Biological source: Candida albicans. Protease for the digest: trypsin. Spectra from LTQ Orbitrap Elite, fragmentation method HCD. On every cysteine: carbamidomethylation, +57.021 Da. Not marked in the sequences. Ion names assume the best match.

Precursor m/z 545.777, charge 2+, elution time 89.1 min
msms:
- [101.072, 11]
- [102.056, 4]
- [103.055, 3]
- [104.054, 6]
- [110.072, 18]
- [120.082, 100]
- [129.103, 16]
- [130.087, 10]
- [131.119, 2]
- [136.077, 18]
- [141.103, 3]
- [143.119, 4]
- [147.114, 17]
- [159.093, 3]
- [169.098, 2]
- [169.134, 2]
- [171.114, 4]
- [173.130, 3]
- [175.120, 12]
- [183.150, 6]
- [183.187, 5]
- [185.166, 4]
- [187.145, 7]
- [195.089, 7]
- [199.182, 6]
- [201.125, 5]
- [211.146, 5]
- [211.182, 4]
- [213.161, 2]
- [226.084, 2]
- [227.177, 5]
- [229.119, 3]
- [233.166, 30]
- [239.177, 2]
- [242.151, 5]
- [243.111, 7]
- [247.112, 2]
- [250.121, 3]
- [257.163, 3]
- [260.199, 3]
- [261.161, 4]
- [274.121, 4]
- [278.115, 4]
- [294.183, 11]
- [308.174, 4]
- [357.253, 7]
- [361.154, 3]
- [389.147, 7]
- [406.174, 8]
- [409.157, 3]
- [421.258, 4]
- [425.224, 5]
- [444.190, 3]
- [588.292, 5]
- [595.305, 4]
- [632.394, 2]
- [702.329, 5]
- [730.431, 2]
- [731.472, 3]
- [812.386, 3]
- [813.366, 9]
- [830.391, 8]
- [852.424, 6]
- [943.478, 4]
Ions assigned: 147.114 is y1, 294.183 is y2, 425.224 is y3, 588.292 is y4, 702.329 is y5, 830.391 is y6, 943.478 is y7, 261.161 is b2, 129.103 is y1-H2O, 130.087 is y1-NH3, 813.366 is y6-NH3, 233.166 is a2, 242.151 is int LQ, 243.111 is int QN, 250.121 is int NY-CO, 278.115 is int NY, 406.174 is int QNY, 409.157 is int NYM, 101.072 is Imm-Q, 104.054 is Imm-M, 120.082 is Imm-F, 136.077 is Imm-Y
Peptide call: FLQNYMFK (99%)
Modifications: none
Explained intensity: 61%
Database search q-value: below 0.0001
Source protein: Genetic interactor of prohibitins 3, mitochondrial (GEP3, Q5ADV5)
Position in protein: 238-245
Order not fixed by the main ion series: none